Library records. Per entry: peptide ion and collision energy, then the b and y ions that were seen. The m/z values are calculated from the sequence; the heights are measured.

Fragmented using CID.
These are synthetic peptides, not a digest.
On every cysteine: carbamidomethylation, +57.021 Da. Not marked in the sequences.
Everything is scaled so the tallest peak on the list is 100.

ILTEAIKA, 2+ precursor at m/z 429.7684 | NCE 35
mass: 769.482 i: 5 annotation: b_7
mass: 745.445 i: 5 annotation: y_7
mass: 641.387 i: 21 annotation: b_6
mass: 632.361 i: 100 annotation: y_6
mass: 531.314 i: 7 annotation: y_5
mass: 528.303 i: 5 annotation: b_5
mass: 457.266 i: 2 annotation: b_4
mass: 402.271 i: 7 annotation: y_4
mass: 385.245 i: 17 annotation: b_7 2+
mass: 331.234 i: 3 annotation: y_3
mass: 328.223 i: 5 annotation: b_3
mass: 316.684 i: 3 annotation: y_6 2+
mass: 227.175 i: 34 annotation: b_2
mass: 218.150 i: 9 annotation: y_2

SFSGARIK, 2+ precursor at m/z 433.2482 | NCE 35
mass: 719.383 i: 9 annotation: b_7
mass: 631.389 i: 100 annotation: y_6
mass: 606.299 i: 4 annotation: b_6
mass: 544.357 i: 25 annotation: y_5
mass: 487.335 i: 4 annotation: y_4
mass: 416.298 i: 8 annotation: y_3
mass: 389.732 i: 13 annotation: y_7 2+
mass: 379.161 i: 7 annotation: b_4
mass: 360.195 i: 2 annotation: b_7 2+
mass: 322.140 i: 6 annotation: b_3
mass: 316.198 i: 33 annotation: y_6 2+
mass: 303.653 i: 4 annotation: b_6 2+
mass: 260.197 i: 3 annotation: y_2
mass: 235.108 i: 23 annotation: b_2
mass: 147.113 i: 4 annotation: y_1

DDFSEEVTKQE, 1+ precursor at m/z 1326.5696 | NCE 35
mass: 1211.543 i: 25 annotation: y_10
mass: 1179.516 i: 100 annotation: b_10
mass: 1096.516 i: 48 annotation: y_9
mass: 1051.458 i: 7 annotation: b_9
mass: 949.447 i: 16 annotation: y_8
mass: 923.363 i: 30 annotation: b_8
mass: 862.415 i: 3 annotation: y_7
mass: 822.315 i: 27 annotation: b_7
mass: 733.373 i: 8 annotation: y_6
mass: 723.247 i: 19 annotation: b_6
mass: 604.330 i: 9 annotation: y_5
mass: 594.204 i: 3 annotation: b_5
mass: 505.262 i: 17 annotation: y_4
mass: 465.162 i: 1 annotation: b_4
mass: 404.214 i: 5 annotation: y_3

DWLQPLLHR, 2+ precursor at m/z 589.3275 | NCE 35
mass: 1003.536 i: 4 annotation: b_8
mass: 876.541 i: 13 annotation: y_7
mass: 866.477 i: 3 annotation: b_7
mass: 763.457 i: 31 annotation: y_6
mass: 753.393 i: 2 annotation: b_6
mass: 635.399 i: 100 annotation: y_5
mass: 543.256 i: 9 annotation: b_4
mass: 538.346 i: 2 annotation: y_4
mass: 531.814 i: 22 annotation: y_8 2+
mass: 438.774 i: 11 annotation: y_7 2+
mass: 425.262 i: 5 annotation: y_3
mass: 415.198 i: 20 annotation: b_3
mass: 318.203 i: 1 annotation: y_5 2+
mass: 312.178 i: 6 annotation: y_2
mass: 302.114 i: 40 annotation: b_2
mass: 175.119 i: 1 annotation: y_1

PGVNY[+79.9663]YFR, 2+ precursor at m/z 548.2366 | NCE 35
mass: 998.413 i: 75 annotation: y_7
mass: 941.392 i: 28 annotation: y_6
mass: 921.354 i: 11 annotation: b_7
mass: 842.323 i: 100 annotation: y_5
mass: 774.286 i: 10 annotation: b_6
mass: 728.280 i: 35 annotation: y_4
mass: 611.223 i: 18 annotation: b_5
mass: 499.710 i: 42 annotation: y_7 2+
mass: 485.251 i: 34 annotation: y_3
mass: 471.199 i: 10 annotation: y_6 2+
mass: 421.665 i: 6 annotation: y_5 2+
mass: 368.193 i: 8 annotation: b_4
mass: 364.644 i: 2 annotation: y_4 2+
mass: 322.187 i: 15 annotation: y_2
mass: 254.150 i: 16 annotation: b_3
mass: 175.119 i: 8 annotation: y_1
mass: 155.081 i: 4 annotation: b_2

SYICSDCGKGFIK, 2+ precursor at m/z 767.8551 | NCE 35
mass: 1388.597 i: 29 annotation: b_12
mass: 1284.608 i: 13 annotation: y_11
mass: 1275.513 i: 20 annotation: b_11
mass: 1171.523 i: 68 annotation: y_10
mass: 1128.445 i: 5 annotation: b_10
mass: 1071.423 i: 8 annotation: b_9
mass: 1011.493 i: 65 annotation: y_9
mass: 943.328 i: 3 annotation: b_8
mass: 924.461 i: 27 annotation: y_8
mass: 886.307 i: 3 annotation: b_7
mass: 809.434 i: 60 annotation: y_7
mass: 726.276 i: 24 annotation: b_6
mass: 724.339 i: 28 annotation: y_12 2+
mass: 694.802 i: 9 annotation: b_12 2+
mass: 649.403 i: 15 annotation: y_6
mass: 642.807 i: 100 annotation: y_11 2+
mass: 638.260 i: 7 annotation: b_11 2+
mass: 611.249 i: 7 annotation: b_5
mass: 592.382 i: 5 annotation: y_5
mass: 586.265 i: 60 annotation: y_10 2+
mass: 564.726 i: 4 annotation: b_10 2+
mass: 524.217 i: 8 annotation: b_4
mass: 506.250 i: 7 annotation: y_9 2+
mass: 464.287 i: 27 annotation: y_4
mass: 462.734 i: 3 annotation: y_8 2+
mass: 407.265 i: 5 annotation: y_3
mass: 405.221 i: 4 annotation: y_7 2+
mass: 364.187 i: 9 annotation: b_3
mass: 325.205 i: 1 annotation: y_6 2+
mass: 260.197 i: 7 annotation: y_2
mass: 251.103 i: 15 annotation: b_2

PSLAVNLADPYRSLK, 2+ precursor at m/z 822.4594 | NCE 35
mass: 1497.806 i: 5 annotation: b_14
mass: 1384.722 i: 1 annotation: b_13
mass: 1346.743 i: 2 annotation: y_12
mass: 1297.690 i: 3 annotation: b_12
mass: 1275.706 i: 6 annotation: y_11
mass: 1176.637 i: 14 annotation: y_10
mass: 1062.594 i: 6 annotation: y_9
mass: 949.510 i: 15 annotation: y_8
mass: 881.473 i: 46 annotation: b_9
mass: 878.473 i: 8 annotation: y_7
mass: 773.933 i: 3 annotation: y_14 2+
mass: 766.446 i: 5 annotation: b_8
mass: 763.446 i: 100 annotation: y_6
mass: 749.407 i: 7 annotation: b_14 2+
mass: 730.417 i: 6 annotation: y_13 2+
mass: 695.409 i: 7 annotation: b_7
mass: 692.865 i: 4 annotation: b_13 2+
mass: 673.875 i: 3 annotation: y_12 2+
mass: 666.393 i: 1 annotation: y_5
mass: 649.349 i: 3 annotation: b_12 2+
mass: 638.356 i: 2 annotation: y_11 2+
mass: 588.822 i: 1 annotation: y_10 2+
mass: 582.325 i: 3 annotation: b_6
mass: 531.801 i: 1 annotation: y_9 2+
mass: 503.330 i: 2 annotation: y_4
mass: 468.282 i: 5 annotation: b_5
mass: 439.740 i: 2 annotation: y_7 2+
mass: 369.213 i: 5 annotation: b_4
mass: 347.229 i: 1 annotation: y_3
mass: 298.176 i: 2 annotation: b_3

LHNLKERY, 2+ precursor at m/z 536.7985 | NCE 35
mass: 822.447 i: 100 annotation: y_6
mass: 735.415 i: 4 annotation: b_6
mass: 708.404 i: 26 annotation: y_5
mass: 606.372 i: 3 annotation: b_5
mass: 595.320 i: 20 annotation: y_4
mass: 480.257 i: 81 annotation: y_7 2+
mass: 478.277 i: 13 annotation: b_4
mass: 467.225 i: 13 annotation: y_3
mass: 446.262 i: 34 annotation: b_7 2+
mass: 411.727 i: 8 annotation: y_6 2+
mass: 365.193 i: 12 annotation: b_3
mass: 338.182 i: 9 annotation: y_2
mass: 251.150 i: 47 annotation: b_2
mass: 182.081 i: 2 annotation: y_1

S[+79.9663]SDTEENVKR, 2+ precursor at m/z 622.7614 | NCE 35
mass: 1077.517 i: 1 annotation: y_9
mass: 1070.404 i: 2 annotation: b_9
mass: 990.485 i: 5 annotation: y_8
mass: 942.309 i: 7 annotation: b_8
mass: 875.458 i: 23 annotation: y_7
mass: 774.410 i: 14 annotation: y_6
mass: 729.197 i: 3 annotation: b_6
mass: 645.368 i: 16 annotation: y_5
mass: 600.155 i: 64 annotation: b_5
mass: 539.262 i: 97 annotation: y_9 2+
mass: 535.706 i: 7 annotation: b_9 2+
mass: 516.325 i: 20 annotation: y_4
mass: 495.746 i: 58 annotation: y_8 2+
mass: 471.112 i: 4 annotation: b_4
mass: 438.233 i: 100 annotation: y_7 2+
mass: 402.282 i: 6 annotation: y_3
mass: 387.709 i: 12 annotation: y_6 2+
mass: 323.188 i: 2 annotation: y_5 2+
mass: 303.214 i: 11 annotation: y_2
mass: 255.038 i: 5 annotation: b_2

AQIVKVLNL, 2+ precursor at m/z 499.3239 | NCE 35
mass: 866.546 i: 8 annotation: b_8
mass: 798.545 i: 100 annotation: y_7
mass: 752.503 i: 35 annotation: b_7
mass: 685.461 i: 70 annotation: y_6
mass: 639.419 i: 8 annotation: b_6
mass: 586.392 i: 19 annotation: y_5
mass: 540.350 i: 3 annotation: b_5
mass: 463.805 i: 4 annotation: y_8 2+
mass: 458.297 i: 6 annotation: y_4
mass: 433.777 i: 9 annotation: b_8 2+
mass: 412.255 i: 17 annotation: b_4
mass: 399.776 i: 3 annotation: y_7 2+
mass: 376.755 i: 2 annotation: b_7 2+
mass: 359.229 i: 4 annotation: y_3
mass: 313.187 i: 35 annotation: b_3
mass: 246.145 i: 18 annotation: y_2
mass: 200.103 i: 59 annotation: b_2